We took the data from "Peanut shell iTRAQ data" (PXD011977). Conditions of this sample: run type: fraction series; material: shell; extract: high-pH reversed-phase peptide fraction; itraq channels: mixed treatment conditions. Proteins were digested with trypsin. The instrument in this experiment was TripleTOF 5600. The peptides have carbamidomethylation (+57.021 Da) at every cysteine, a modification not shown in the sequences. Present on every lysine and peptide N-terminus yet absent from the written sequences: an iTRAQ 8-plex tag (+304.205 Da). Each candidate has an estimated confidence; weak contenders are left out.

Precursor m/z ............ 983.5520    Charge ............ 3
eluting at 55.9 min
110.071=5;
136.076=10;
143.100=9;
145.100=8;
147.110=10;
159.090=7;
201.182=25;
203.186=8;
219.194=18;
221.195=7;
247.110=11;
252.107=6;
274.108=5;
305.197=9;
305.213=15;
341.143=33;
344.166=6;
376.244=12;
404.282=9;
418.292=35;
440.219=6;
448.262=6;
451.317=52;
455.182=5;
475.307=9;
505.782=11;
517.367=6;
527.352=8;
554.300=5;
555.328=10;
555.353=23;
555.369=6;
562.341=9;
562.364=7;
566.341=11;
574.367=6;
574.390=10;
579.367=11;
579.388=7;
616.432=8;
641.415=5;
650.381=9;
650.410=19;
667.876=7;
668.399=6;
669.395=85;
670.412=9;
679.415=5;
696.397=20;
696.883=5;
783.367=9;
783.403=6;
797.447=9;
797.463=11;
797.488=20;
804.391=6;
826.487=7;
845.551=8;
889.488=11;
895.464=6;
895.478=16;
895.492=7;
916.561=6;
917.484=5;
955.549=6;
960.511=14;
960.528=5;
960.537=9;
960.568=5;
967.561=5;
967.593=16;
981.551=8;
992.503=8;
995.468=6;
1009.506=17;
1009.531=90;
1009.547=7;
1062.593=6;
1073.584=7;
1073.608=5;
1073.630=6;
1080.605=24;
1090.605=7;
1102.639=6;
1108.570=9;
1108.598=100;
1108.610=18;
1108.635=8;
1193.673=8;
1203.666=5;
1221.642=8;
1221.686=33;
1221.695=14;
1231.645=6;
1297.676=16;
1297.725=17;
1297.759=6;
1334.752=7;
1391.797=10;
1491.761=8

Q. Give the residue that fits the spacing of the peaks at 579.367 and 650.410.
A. It works out to 71.043, which fits alanine (A) (residue mass 71.037).

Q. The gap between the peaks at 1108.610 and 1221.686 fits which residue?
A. It works out to 113.076, which fits leucine or isoleucine (L/I) (residue mass 113.084).

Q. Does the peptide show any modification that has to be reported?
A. No.

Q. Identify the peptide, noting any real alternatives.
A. IHNPENVLLGFLGGSEGLFAQK
Probability: 99%

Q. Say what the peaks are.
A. [(451.317, "y1"), (579.367, "y2"), (650.410, "y3"), (797.488, "y4"), (967.593, "y6"), (1297.725, "y10"), (418.292, "b1"), (555.353, "b2"), (669.395, "b3"), (895.492, "b5"), (1009.531, "b6"), (1108.610, "b7"), (1221.686, "b8"), (1334.752, "b9"), (1391.797, "b10"), (696.397, "b10^2+"), (826.487, "b12^2+"), (562.341, "y2-17"), (696.883, "y11-18^2+"), (992.503, "b6-17"), (1090.605, "b7-18"), (1203.666, "b8-18"), (527.352, "a2"), (641.415, "a3"), (1080.605, "a7"), (252.107, "int HN"), (341.143, "int NPE"), (110.071, "Imm-H"), (305.213, "tag ion")]

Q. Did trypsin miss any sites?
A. Zero.

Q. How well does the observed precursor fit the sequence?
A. m/z calculated: 983.5533. Resulting error: -1.3 ppm.

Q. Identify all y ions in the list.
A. y1, y2, y3, y4, y6 and y10.

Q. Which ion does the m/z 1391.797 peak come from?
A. m/z 1391.797: b10, the first 10 residues (IHNPENVLLG), charge 1+.